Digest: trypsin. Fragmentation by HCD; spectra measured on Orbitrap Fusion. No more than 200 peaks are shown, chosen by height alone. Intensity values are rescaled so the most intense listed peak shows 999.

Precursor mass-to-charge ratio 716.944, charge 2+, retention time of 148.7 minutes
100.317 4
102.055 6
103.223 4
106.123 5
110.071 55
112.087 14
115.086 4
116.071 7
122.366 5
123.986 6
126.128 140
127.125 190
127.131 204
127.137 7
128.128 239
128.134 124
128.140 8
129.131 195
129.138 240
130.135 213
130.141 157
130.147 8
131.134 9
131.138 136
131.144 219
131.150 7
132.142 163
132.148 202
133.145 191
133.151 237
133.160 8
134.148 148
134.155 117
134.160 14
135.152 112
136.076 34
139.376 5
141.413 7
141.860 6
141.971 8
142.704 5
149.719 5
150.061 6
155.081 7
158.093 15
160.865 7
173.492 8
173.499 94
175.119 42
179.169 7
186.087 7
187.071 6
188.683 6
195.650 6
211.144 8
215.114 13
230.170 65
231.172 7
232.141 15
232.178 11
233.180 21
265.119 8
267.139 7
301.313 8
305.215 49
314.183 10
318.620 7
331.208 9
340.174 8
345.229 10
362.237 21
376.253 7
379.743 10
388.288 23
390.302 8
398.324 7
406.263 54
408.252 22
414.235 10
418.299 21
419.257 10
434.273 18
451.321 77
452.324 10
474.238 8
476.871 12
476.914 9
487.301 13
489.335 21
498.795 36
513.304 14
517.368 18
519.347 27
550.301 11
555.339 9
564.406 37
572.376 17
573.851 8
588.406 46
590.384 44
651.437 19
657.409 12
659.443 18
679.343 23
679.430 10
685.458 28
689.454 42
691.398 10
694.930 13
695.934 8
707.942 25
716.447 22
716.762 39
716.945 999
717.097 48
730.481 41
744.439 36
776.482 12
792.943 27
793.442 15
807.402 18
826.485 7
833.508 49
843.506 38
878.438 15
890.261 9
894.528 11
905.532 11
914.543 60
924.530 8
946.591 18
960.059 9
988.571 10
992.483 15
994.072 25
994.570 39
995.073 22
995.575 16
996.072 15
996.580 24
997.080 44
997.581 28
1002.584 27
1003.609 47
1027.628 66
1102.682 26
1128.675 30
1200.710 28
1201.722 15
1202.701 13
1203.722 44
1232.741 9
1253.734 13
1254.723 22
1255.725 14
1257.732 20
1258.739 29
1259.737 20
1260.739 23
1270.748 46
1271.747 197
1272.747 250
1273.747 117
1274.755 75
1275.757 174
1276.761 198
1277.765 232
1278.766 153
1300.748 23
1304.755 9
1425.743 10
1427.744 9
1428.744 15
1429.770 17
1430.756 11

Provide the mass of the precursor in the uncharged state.
It comes to 1431.873 Da, via (m/z − 1.00728) × 2.

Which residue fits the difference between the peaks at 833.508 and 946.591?
For a gap of 113.083, the match is leucine or isoleucine (L/I), with residue mass 113.084.

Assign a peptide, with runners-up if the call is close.
[+304.2071]-TLAVSGLGVVGR 99%

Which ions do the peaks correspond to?
- parent^2, 716.945
- reporter, 129.138
- reporter, 128.128
- reporter, 133.151
- reporter, 131.144
- reporter, 130.135
- reporter, 127.131
- reporter, 132.148
- reporter, 129.131
- reporter, 133.145
- reporter, 127.125
- reporter, 132.142
- reporter, 130.141
- reporter, 134.148
- reporter, 126.128
- reporter, 131.138
- reporter, 128.134
- reporter, 134.155
- reporter, 135.152
- y11, 1027.628
- y10, 914.543
- b1, 406.263
- intact tag, 305.215
- b6, 833.508
- b8, 1003.609
- b3, 590.384
- y1, 175.119
- b4, 689.454
- y9, 843.506
- y8, 744.439
- b2, 519.347
- b9, 1102.682
- parent-H2O^2, 707.942
- b7, 946.591
- b3-H2O, 572.376
- y2, 232.141
- y1-NH3, 158.093
- imm. R-NH3, 112.087
- reporter, 134.160
- y2-NH3, 215.114
- y5, 487.301
- b5, 776.482
- y7, 657.409
- y3-NH3, 314.183
- y3, 331.208
- reporter, 131.134
- reporter, 130.147
- reporter, 128.140
- y9-NH3, 826.485
- reporter, 127.137
- reporter, 131.150

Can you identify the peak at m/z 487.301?
You are looking at y5 at m/z 487.301, which corresponds to the last 5 residues (GVVGR), charge 1+.

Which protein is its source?
DNA topoisomerase 2-alpha (Top2a, Q01320), residues 466 to 477.

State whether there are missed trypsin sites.
No.

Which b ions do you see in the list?
b1, b2, b3, b4, b5, b6, b7, b8 and b9.